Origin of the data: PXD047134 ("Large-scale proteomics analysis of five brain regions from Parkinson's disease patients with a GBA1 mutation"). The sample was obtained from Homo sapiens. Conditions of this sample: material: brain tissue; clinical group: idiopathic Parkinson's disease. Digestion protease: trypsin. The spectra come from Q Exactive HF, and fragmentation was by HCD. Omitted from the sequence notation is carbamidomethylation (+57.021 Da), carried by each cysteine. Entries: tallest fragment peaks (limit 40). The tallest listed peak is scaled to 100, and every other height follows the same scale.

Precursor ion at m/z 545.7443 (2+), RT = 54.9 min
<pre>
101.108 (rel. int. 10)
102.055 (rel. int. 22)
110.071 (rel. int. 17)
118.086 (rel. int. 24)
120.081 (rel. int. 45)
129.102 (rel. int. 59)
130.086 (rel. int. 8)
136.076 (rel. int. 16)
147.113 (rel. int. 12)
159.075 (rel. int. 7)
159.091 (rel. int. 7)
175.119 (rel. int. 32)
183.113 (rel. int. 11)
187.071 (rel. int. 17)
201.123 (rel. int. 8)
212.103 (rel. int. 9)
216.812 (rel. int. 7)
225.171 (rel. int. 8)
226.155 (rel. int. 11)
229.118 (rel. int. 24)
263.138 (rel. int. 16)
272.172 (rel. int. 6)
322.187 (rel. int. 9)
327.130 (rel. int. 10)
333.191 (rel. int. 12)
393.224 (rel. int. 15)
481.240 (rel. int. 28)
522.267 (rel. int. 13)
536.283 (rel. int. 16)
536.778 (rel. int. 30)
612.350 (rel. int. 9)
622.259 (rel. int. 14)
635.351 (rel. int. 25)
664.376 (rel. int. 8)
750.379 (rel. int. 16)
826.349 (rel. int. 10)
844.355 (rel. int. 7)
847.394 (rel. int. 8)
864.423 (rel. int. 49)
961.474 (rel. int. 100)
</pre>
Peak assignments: y1 +V at 118.086 | b8 at 844.355 | y2-H2O at 229.118 | b6-H2O at 622.259 | b8-H2O at 826.349 | a1 at 102.055 | imm(H) at 110.071 | imm(F) at 120.081
Ranked matches:
  ETGHTNFGEV, probability 0.60
Precursor neutral mass: 1089.474 Da